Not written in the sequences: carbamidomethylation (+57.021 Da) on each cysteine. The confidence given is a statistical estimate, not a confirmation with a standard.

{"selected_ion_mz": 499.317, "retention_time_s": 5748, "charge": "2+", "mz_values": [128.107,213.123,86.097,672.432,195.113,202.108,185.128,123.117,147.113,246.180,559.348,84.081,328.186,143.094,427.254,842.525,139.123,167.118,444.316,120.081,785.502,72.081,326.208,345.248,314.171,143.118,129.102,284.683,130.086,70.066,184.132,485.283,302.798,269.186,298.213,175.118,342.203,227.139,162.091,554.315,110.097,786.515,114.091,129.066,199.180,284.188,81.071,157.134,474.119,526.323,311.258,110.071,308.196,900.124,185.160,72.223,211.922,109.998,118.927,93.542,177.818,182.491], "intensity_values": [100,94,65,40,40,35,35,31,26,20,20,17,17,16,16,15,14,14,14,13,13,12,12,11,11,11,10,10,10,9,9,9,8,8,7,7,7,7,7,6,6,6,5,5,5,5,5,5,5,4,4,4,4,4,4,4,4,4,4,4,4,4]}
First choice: [+42.0106]-LGILDVVVK (leaning)
Observed mass: 996.619 Da
Fragment annotation: 147.11 -> y1, 246.18 -> y2, 345.25 -> y3, 444.32 -> y4, 559.35 -> y5, 672.43 -> y6, 785.50 -> y7, 842.53 -> y8, 213.12 -> b2, 326.21 -> b3, 554.32 -> b5, 129.10 -> y1-H2O, 130.09 -> y1-NH3, 195.11 -> b2-H2O, 308.20 -> b3-H2O, 128.11 -> a1, 185.13 -> a2, 298.21 -> a3, 526.32 -> a5, 314.17 -> internal-DVV, 328.19 -> internal-LDV, 342.20 -> internal-ILD, 427.25 -> internal-LDVV, 72.08 -> imm. V, 84.08 -> imm. K-NH3, 86.10 -> imm. L/I

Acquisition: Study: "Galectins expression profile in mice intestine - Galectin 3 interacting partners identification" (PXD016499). The origin of the sample is Mus musculus. Cleaved with trypsin. The spectra were recorded with HCD fragmentation.